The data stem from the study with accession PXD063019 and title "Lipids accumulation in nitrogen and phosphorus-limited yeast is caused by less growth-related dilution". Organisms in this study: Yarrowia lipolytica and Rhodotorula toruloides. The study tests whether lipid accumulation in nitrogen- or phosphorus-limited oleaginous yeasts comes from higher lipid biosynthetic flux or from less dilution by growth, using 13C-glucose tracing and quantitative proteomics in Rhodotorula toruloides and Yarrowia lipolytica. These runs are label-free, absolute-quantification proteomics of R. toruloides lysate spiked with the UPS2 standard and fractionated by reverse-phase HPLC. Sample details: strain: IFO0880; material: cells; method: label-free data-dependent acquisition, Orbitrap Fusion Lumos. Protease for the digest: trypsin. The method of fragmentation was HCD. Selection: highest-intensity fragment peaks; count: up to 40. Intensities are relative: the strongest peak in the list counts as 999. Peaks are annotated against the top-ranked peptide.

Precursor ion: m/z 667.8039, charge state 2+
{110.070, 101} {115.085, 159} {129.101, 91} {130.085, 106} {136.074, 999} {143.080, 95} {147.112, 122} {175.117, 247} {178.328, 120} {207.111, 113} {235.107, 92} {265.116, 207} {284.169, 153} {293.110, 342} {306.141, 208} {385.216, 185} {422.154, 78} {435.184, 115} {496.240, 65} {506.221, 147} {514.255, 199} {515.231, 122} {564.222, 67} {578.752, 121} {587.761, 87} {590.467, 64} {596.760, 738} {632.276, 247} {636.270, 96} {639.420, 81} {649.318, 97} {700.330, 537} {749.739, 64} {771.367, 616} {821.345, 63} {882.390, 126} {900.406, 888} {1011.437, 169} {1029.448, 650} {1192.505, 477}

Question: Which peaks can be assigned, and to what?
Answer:
| m/z | ion |
|---|---|
| 136.074 | imm Y |
| 900.406 | y7 |
| 596.760 | y9²⁺ |
| 1029.448 | y8 |
| 771.367 | y6 |
| 700.330 | y5 |
| 1192.505 | y9 |
| 293.110 | int(YE) |
| 632.276 | y10²⁺ |
| 306.141 | b3 |
| 265.116 | int(YE-CO) |
| 514.255 | y4 |
| 385.216 | y3 |
| 1011.437 | y8-H2O |
| 115.085 | a2 |
| 284.169 | y2 |
| 506.221 | y8-H2O²⁺ |
| 882.390 | y7-H2O |
| 147.112 | y1 |
| 515.231 | y8²⁺ |
| 435.184 | b4 |
| 207.111 | int(AY-CO) |
| 130.085 | y1-NH3 |
| 110.070 | imm H |
| 143.080 | b2 |
| 235.107 | int(AY) |
| 129.101 | y1-H2O |
| 587.761 | y9-H2O²⁺ |
| 422.154 | int(YEQ[Deamidated]) |
| 564.222 | b5 |
| 496.240 | y4-H2O |
| 821.345 | b7 |

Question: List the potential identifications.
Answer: AAYEQ[Deamidated]AWETHK 99%

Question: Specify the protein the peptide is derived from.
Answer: RHTO0S26e02036g1_1 (RHTO0S_26e02036g, A0A061BQW9, Rhodotorula toruloides), residues 31 to 41; number of other genes with the same peptide: 1.

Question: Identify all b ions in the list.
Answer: b2, b3, b4, b5 and b7.